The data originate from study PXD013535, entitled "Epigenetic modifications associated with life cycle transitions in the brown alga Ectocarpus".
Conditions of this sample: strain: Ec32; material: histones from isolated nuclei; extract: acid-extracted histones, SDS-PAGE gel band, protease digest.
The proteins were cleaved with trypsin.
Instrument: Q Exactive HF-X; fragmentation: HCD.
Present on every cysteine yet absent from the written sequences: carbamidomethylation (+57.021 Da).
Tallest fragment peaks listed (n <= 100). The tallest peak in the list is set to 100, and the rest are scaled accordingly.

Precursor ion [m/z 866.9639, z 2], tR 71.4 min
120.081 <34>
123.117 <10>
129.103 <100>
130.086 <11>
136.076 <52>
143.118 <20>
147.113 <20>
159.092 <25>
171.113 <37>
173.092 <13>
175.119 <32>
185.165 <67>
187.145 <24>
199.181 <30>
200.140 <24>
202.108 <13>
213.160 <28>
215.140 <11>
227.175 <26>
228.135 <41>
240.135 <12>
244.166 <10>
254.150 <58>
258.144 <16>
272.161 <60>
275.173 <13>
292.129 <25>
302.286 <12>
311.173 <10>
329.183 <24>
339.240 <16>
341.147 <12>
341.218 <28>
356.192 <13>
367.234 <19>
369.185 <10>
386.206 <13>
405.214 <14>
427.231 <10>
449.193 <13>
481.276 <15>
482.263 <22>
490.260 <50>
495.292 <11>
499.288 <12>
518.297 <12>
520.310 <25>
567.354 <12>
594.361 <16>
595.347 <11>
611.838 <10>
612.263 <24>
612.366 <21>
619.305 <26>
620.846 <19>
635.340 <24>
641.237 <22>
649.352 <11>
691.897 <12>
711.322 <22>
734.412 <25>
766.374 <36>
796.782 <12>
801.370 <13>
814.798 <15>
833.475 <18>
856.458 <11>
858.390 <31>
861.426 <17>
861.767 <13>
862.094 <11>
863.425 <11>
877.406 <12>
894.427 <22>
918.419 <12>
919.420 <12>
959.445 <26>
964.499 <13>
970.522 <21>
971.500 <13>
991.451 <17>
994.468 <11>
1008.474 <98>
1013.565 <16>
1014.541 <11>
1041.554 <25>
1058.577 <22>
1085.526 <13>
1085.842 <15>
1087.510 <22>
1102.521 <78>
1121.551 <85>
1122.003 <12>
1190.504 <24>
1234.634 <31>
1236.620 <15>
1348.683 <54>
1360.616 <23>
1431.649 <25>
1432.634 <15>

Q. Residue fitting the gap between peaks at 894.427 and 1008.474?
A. For a gap of 114.047, the match is asparagine (N), with residue mass 114.043.

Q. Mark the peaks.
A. 147.113 y1 +K | 275.173 y2 +Q | 490.260 y4 +SQ | 619.305 y5 +E | 766.374 y6 +F | 894.427 y7 +Q | 1008.474 y8 +N | 1121.551 y9 +I | 1234.634 y10 +L | 1348.683 y11 +N | 171.113 b2 +VA | 272.161 b3 +T | 499.288 b5 +IN | 612.366 b6 +L | 129.103 y1-H2O | 130.086 y1-NH3 | 258.144 y2-NH3 | 386.206 y3-NH3 | 877.406 y7-NH3 | 991.451 y8-NH3 | 254.150 b3-H2O | 367.234 b4-H2O | 481.276 b5-H2O | 482.263 b5-NH3 | 594.361 b6-H2O | 595.347 b6-NH3 | 143.118 a2 | 244.166 a3 | 311.173 internal TIN-H2O | 329.183 internal TIN | 341.218 internal INL | 356.192 internal INQ | 120.081 Imm-F

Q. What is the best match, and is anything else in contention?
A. VATINLINQFESQQK, probability 0.99